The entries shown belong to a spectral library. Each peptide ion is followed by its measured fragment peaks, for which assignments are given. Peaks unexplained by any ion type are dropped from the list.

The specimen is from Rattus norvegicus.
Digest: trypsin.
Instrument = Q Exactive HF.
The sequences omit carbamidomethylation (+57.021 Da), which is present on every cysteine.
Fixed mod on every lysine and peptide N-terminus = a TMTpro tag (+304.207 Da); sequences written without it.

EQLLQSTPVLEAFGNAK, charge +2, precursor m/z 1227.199
305.2144 16 intact tag
434.2569 34 b1
451.3198 49 y1
522.3569 27 y2
562.3156 48 b2
636.4002 18 y3
647.4045 20 a3
675.3994 85 b3
693.4213 54 y4
760.4892 10 a4
788.4835 91 b4
840.4897 43 y5
911.5267 49 y6
916.5420 74 b5
985.5626 16 b6-H2O
1003.5742 45 b6
1040.5706 34 y7
1076.6281 11 a7
1086.6113 52 b7-H2O
1104.6226 53 b7
1153.6536 34 y8
1218.1943 12 precursor-H2O^2+
1300.7444 23 b9
1332.7490 10 y10-NH3
1349.7751 100 y10
1413.8256 12 b10
1450.8230 20 y11
1537.8550 32 y12
1542.8700 14 b11
1647.8883 14 y13-H2O
1665.9127 16 y13
1779.0009 11 y14
Match confidence: confident, 99%

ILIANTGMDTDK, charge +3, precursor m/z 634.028
305.2148 26 intact tag
390.3043 10 a1
418.2990 46 b1
451.3204 83 y1
531.3832 93 b2
566.3474 45 y2
644.4675 100 b3
667.3956 39 y3
715.5049 80 b4
764.4113 20 y4-H2O
782.4225 43 y4
829.5470 28 b5
912.5845 19 b6-H2O
913.4625 10 y5
970.4839 12 y6
987.6171 11 b7
Match confidence: confident, 99%

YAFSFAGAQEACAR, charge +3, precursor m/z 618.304
120.0808 100 imm F
175.1190 9 y1
305.2146 10 intact tag
440.2833 6 a1
468.2781 14 b1
477.2241 18 y4
539.3152 29 b2
606.2670 22 y5
658.3892 5 a3
686.3841 25 b3
734.3256 22 y6
745.4210 4 a4
755.4055 51 b4-H2O
773.4160 48 b4
805.3625 9 y7
862.3840 47 y8
902.4739 8 b5-H2O
920.4849 9 b5
933.4210 20 y9
991.5217 5 b6
Match confidence: confident, 99%

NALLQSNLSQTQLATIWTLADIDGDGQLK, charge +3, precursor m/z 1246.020
305.2148 9 intact tag
451.3203 61 y1
490.2946 9 b2
564.4042 23 y2
603.3787 28 b3
716.4631 38 b4
749.4846 41 y4
844.5213 49 b5
921.5321 50 y6
931.5547 15 b6
1036.5619 38 y7
1045.5962 32 b7
1149.6466 13 y8
1158.6807 100 b8
1227.7002 8 b9-H2O
1264.6715 31 y9
1335.7084 38 y10
1355.7612 12 b10-H2O
1373.7738 23 b10
1448.7905 15 y11
1456.8085 34 b11-H2O
1474.8188 63 b11
1549.8409 15 y12
1584.8671 17 b12-H2O
1602.8762 11 b12
1698.9388 13 b13-NH3
1715.9620 69 b13
1735.9181 31 y13
1870.0365 11 b15-H2O
Match confidence: confident, 99%